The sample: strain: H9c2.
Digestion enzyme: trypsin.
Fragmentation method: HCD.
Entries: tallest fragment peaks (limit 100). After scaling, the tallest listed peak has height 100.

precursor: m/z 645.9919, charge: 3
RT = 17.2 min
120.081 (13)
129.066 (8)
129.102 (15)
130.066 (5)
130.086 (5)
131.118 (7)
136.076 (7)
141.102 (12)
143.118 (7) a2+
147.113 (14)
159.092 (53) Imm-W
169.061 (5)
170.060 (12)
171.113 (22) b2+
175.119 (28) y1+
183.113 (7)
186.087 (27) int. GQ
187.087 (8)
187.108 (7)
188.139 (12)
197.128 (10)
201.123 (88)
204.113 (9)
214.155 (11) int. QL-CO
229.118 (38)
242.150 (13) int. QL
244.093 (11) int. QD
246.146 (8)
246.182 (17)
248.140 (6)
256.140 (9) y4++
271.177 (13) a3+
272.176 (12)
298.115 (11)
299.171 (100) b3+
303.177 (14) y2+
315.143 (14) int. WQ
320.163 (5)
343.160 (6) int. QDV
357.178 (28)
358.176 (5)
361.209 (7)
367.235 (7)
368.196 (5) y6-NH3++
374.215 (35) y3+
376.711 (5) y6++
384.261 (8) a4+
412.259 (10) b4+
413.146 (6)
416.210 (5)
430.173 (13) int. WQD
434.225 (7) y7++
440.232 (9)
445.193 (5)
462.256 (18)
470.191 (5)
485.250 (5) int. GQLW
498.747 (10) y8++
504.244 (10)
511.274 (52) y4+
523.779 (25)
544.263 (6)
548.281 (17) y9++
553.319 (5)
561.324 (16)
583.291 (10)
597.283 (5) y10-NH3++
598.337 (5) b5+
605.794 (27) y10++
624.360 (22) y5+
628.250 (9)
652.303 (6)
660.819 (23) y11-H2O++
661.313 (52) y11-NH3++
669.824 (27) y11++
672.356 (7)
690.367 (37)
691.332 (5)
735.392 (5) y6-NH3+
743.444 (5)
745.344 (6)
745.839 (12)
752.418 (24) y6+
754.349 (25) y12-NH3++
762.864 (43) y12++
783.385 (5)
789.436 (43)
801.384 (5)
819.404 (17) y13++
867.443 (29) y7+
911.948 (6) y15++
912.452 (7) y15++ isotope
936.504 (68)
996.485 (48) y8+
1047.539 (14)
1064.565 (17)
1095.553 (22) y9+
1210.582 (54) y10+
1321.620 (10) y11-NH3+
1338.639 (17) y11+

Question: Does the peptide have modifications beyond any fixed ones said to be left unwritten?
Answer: No reportable modification.

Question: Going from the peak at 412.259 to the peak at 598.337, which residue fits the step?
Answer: The gap equals 186.078 and corresponds to tryptophan (W), which has a residue mass of 186.079.

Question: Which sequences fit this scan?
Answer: {"LGQLWQDVEDQLHAQR": "99%"}
Apparently also in the isolation window: DLQFVEVTDVK, 2+, precursor 646.84. Ions: 147.113 -> y1+, 229.118 -> b2+, 246.182 -> y2+, 357.178 -> b3+, 361.209 -> y3+, 462.256 -> y4+, 504.244 -> b4+, 561.324 -> y5+, 690.367 -> y6+, 789.436 -> y7+, 936.504 -> y8+, 1064.565 -> y9+